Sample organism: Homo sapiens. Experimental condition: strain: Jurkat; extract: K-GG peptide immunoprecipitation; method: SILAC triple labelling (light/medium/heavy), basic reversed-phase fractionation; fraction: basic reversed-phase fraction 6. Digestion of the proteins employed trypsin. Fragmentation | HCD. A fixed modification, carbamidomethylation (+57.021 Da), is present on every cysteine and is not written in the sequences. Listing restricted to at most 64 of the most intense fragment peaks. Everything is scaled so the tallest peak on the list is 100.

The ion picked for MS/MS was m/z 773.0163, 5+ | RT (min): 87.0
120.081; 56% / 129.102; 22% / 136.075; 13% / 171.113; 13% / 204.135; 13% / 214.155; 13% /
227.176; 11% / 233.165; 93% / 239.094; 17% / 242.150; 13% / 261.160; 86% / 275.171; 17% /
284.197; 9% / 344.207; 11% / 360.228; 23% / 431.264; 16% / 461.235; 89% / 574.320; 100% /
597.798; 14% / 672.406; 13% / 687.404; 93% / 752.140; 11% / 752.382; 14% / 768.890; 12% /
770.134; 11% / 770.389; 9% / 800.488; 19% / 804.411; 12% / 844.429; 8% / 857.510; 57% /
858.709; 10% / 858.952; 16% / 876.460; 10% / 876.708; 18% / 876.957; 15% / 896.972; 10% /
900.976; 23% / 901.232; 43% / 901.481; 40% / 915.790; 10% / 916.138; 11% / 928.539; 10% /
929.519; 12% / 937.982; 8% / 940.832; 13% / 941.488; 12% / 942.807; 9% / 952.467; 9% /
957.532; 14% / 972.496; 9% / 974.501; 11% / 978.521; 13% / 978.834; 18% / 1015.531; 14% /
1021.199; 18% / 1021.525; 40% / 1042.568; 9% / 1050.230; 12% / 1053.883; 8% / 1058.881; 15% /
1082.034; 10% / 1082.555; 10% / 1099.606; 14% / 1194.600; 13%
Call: LFVALQGCMDKGKELSGLGSALKNPFGNAGLLLGEAGK 0.90
Mods: only the fixed ones
Theoretical neutral mass: 3860.0329 Da
Mass error: +3.2 ppm
Matched intensity: 66%
Protein's organism: Homo sapiens
Neutral mass: 3860.045 Da
Residues whose order the peaks leave open: L1-F2, L5-Q6, G7-S16, G17-L18, G19-A21, L22-F26, G27-N28, G34-E35, G37-K38
Peak identities:
  120.081 imm(F)
  129.102 y1-H2O
  171.113 internal VA
  204.135 y2
  214.155 internal LQ-CO
  227.176 internal LL
  233.165 a2
  242.150 internal LQ
  261.160 b2
  275.171 y3
  284.197 internal VAL
  344.207 y7^2
  360.228 b3
  431.264 b4
  461.235 y5
  574.320 y6
  672.406 b6
  687.404 y7
  800.488 y8
  857.510 y9
  928.539 y10
  957.532 y20^2
  974.501 b18^2
  978.521 b28^3
  1021.199 b30^3
  1021.525 b30^3 13C
  1042.568 y22^2
  1058.881 b31^3
  1082.034 b21^2
  1099.606 y12